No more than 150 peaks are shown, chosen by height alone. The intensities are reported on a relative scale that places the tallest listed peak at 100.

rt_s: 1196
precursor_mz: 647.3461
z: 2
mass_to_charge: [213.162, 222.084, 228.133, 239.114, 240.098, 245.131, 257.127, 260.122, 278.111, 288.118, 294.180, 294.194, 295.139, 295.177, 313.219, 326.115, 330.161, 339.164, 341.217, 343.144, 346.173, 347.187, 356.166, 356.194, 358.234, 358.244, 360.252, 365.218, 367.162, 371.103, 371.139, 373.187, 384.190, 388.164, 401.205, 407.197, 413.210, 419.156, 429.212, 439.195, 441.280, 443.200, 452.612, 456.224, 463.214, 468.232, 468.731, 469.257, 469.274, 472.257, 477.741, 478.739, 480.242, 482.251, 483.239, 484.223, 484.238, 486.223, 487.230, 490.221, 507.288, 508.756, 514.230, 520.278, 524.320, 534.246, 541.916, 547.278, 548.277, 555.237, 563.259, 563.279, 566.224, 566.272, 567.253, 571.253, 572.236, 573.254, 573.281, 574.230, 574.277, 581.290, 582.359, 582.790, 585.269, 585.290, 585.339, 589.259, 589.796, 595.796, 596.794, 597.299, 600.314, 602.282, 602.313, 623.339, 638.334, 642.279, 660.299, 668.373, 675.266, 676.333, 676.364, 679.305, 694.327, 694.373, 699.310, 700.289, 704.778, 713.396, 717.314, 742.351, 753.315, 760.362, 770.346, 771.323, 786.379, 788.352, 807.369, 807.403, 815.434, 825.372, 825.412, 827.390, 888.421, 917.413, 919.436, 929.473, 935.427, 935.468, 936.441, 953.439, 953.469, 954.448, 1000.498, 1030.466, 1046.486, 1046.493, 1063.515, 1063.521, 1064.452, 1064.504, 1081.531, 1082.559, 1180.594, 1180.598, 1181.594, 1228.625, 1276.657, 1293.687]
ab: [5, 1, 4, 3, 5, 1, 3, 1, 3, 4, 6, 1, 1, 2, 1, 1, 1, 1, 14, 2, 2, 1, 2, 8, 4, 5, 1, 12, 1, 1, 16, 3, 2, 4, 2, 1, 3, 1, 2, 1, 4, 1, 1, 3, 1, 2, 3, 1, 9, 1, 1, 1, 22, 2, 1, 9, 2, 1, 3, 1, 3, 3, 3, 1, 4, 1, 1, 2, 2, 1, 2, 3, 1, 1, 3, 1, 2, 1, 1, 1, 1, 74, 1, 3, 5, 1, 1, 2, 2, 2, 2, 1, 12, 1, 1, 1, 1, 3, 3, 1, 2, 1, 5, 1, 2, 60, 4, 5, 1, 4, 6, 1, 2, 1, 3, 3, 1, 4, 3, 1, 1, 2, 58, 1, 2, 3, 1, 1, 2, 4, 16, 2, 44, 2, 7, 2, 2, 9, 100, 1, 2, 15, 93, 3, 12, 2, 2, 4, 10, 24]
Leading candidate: LVQQMLTDAFK (confident, 99%)
Mods: none
Monoisotopic mass: 1292.6799 Da
Mass error: -1.7 ppm
Share of listed intensity explained: 70%
Bonds covered: 9 of 10
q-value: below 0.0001
Source protein: Type II secretion system protein E (Amuc_1586, B2ULL9)
Location: 163-173
Precursor neutral mass: 1292.678 Da
Order not shown by the fragments: F10-K11
Ion assignments: y2 294.180, y3 365.218, y4 480.242, y5 581.290, y6 694.373, y7 825.412, y7²⁺ 413.210, y8 953.469, y9 1081.531, y10 1180.598, b3 341.217, b4 469.274, b5 600.314, b6 713.396, b8 929.473, b9 1000.498, y4-NH3 463.214, y5-H2O 563.279, y6-H2O 676.364, y7-H2O 807.403, y8-H2O 935.468, y8-NH3 936.441, y8-H2O²⁺ 468.232, y9-H2O 1063.515, y9-NH3 1064.504, a3 313.219, a4 441.280, precursor-H2O²⁺ 638.334, precursor 1293.687, int(VQ) 228.133, int(ML) 245.131, int(TDA) 288.118, int(LTD) 330.161, int(VQQ) 356.194, int(QML) 373.187, int(QQM) 388.164, int(VQQM) 487.230, y10 M+1 1181.594

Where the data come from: The sample is from Akkermansia muciniphila ATCC BAA-835. Cell pellets lysed in 8 M urea, reduced, FASP alkylation and trypsin digestion, C18 ZipTip desalting; nanoElute C18 (25 cm Aurora) separation on a timsTOF Pro in positive DDA-PASEF mode; spectral counting (NSAF) quantification. The digest was prepared with trypsin. Spectrometer: timsTOF Pro.